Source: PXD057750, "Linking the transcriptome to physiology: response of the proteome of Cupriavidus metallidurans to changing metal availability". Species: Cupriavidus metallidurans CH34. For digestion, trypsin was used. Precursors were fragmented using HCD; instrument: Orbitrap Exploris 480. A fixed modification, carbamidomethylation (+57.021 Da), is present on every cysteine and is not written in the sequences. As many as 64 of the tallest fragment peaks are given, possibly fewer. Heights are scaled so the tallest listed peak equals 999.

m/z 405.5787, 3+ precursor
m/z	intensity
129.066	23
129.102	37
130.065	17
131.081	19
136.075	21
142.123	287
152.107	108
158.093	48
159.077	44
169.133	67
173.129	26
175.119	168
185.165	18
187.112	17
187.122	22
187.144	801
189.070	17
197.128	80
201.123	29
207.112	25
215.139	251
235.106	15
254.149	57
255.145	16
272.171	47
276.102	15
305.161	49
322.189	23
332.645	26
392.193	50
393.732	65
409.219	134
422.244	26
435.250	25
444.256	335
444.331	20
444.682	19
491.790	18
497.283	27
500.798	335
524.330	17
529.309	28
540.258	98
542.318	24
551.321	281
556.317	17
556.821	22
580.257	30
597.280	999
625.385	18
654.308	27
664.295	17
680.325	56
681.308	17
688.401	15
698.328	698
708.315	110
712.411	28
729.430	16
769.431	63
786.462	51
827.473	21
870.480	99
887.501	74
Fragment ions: 175.119 is y1, 272.171 is y2, 729.430 is y6, 786.462 is y7, 393.732 is y7++, 887.501 is y8, 444.256 is y8++, 500.798 is y9++, 551.321 is y10++, 215.139 is b2, 158.093 is y1-NH3, 255.145 is y2-NH3, 524.330 is y4-NH3, 712.411 is y6-NH3, 870.480 is y8-NH3, 435.250 is y8-H2O++, 491.790 is y9-H2O++, 542.318 is y10-H2O++, 197.128 is b2-H2O, 187.144 is a2, 131.081 is internal TG-CO, 159.077 is internal TG
Call: ITITGSTLRPR
Confidence: fairly confident
Mods: none; Formula: C52H95N17O16; Monoisotopic mass: 1213.7143 Da; Precursor error: +0.0 ppm; Bond coverage: 7 of 10; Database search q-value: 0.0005